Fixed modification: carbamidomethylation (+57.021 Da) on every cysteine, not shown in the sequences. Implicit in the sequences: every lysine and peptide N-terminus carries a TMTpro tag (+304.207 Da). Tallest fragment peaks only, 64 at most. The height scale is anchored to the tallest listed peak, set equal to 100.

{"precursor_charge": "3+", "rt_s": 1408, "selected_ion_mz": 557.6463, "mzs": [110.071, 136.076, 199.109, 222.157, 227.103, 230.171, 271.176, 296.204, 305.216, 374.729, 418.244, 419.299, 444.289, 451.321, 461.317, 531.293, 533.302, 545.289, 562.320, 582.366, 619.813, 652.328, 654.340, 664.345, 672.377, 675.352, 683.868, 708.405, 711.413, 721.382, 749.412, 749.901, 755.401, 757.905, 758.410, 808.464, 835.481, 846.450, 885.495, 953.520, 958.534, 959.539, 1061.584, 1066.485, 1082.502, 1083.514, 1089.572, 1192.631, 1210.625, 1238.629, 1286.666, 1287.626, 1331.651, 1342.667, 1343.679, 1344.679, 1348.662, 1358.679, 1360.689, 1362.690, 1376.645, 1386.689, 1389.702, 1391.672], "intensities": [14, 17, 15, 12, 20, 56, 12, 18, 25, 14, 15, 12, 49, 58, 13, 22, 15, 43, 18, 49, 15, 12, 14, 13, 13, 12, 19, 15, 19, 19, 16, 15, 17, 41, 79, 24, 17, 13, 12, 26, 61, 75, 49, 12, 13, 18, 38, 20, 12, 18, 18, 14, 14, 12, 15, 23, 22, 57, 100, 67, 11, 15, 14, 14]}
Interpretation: RPMSSPEMK
Estimated confidence: very high, 99%
Close rivals: -
Modifications: only the fixed ones
Formula: C59[13C]14H125N15[15N]4O20S2
Share of listed intensity explained: 24%
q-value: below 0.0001
Source protein: Host cell factor 1 (Hcfc1, Q61191)
Residues: 2026-2034
Species: Mus musculus
Order taken from the database: P2-S5
What each peak is: 271.176 b2-NH3 2+, 305.216 intact tag, 451.321 y1, 461.317 b1, 545.289 b7 2+, 582.366 y2, 672.377 b3-NH3, 711.413 y3, 808.464 y4, 846.450 b5-NH3, 1061.584 a7, 1089.572 b7, 1192.631 y8-H2O, 1210.625 y8

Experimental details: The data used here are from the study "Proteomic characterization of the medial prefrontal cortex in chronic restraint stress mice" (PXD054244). The sample was prepared from Mus musculus. Conditions of this sample: material: medial prefrontal cortex. The proteins underwent trypsin digestion. Run on Orbitrap Fusion Lumos.